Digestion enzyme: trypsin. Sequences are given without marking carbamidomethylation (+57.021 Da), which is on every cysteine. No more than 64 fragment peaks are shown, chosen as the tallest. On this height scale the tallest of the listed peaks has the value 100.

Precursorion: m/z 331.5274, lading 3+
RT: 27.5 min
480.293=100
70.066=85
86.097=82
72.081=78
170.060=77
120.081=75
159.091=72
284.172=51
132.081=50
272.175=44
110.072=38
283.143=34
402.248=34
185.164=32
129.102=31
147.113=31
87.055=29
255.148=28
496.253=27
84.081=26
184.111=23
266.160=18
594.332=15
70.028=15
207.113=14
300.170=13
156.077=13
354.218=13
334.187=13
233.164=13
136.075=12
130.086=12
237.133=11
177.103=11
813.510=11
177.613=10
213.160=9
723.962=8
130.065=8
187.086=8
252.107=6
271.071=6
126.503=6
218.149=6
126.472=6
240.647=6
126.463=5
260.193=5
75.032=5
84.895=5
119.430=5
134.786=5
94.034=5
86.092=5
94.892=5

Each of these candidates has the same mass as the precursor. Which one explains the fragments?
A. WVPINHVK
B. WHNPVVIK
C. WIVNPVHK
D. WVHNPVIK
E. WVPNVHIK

C - WIVNPVHK.

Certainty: confident, 99%
Fragment matches: 480.293 (y4); 70.066 (imm(P)); 86.097 (imm(L/I)); 72.081 (imm(V)); 159.091 (imm(W)); 284.172 (y2); 272.175 (a2); 110.072 (imm(H)); 185.164 (int. IV-CO); 129.102 (y1-H2O); 147.113 (y1); 87.055 (imm(N)); 496.253 (b4-NH3); 84.081 (imm(K-NH3)); 266.160 (y2-H2O); 594.332 (y5); 300.170 (b2); 334.187 (int. PVH); 130.086 (y1-NH3); 237.133 (int. VH); 213.160 (int. IV); 240.647 (y4²⁺)